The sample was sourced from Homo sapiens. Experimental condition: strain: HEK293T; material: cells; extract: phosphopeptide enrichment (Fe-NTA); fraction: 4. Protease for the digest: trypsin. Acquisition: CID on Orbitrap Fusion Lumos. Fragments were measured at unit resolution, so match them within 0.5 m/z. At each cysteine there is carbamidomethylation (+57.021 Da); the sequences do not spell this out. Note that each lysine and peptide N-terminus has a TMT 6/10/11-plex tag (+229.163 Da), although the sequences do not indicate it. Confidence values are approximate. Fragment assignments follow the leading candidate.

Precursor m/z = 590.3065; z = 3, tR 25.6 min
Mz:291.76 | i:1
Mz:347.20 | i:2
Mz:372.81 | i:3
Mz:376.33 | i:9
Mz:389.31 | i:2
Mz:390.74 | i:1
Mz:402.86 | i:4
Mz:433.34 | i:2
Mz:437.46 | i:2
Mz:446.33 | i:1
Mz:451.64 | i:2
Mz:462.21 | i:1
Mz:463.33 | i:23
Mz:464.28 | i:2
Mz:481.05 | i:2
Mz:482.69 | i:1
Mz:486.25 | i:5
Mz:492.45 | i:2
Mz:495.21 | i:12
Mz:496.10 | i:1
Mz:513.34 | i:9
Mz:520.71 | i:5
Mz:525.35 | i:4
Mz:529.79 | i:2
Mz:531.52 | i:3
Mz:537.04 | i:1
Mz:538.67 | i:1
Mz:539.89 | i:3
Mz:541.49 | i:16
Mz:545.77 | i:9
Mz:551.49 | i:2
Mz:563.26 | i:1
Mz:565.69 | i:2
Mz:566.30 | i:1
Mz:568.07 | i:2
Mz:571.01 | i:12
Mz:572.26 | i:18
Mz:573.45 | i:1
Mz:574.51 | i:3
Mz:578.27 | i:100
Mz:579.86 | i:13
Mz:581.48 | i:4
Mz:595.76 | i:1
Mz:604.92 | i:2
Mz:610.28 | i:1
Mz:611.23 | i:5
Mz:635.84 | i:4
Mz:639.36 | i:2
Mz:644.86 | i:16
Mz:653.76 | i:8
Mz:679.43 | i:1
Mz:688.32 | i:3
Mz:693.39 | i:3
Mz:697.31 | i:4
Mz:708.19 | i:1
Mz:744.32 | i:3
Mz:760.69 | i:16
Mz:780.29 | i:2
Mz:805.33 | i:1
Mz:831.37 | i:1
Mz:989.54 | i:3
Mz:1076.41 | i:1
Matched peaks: [(463.33, "y2"), (644.86, "b10-H2O^2"), (579.86, "y9^2"), (571.01, "y9-H2O^2"), (495.21, "b7^2"), (376.33, "y1"), (513.34, "b3-H3PO4"), (653.76, "b10^2"), (611.23, "b3"), (486.25, "b7-H2O^2"), (697.31, "b11^2"), (402.86, "b6-H3PO4^2"), (531.52, "y8^2"), (989.54, "b7"), (693.39, "y4"), (688.32, "b11-H2O^2"), (604.92, "b10-H3PO4^2"), (464.28, "y2 M+1")]
Suggested sequence: SLT[Phospho]PPPSSTESK (60%); or S[Phospho]LTPPPSSTESK (40%)
Source protein: Transcription factor 20 (TCF20, Q9UGU0); Protein positions: 1669-1680; Taxon: Homo sapiens; Observed mass: 1767.898 Da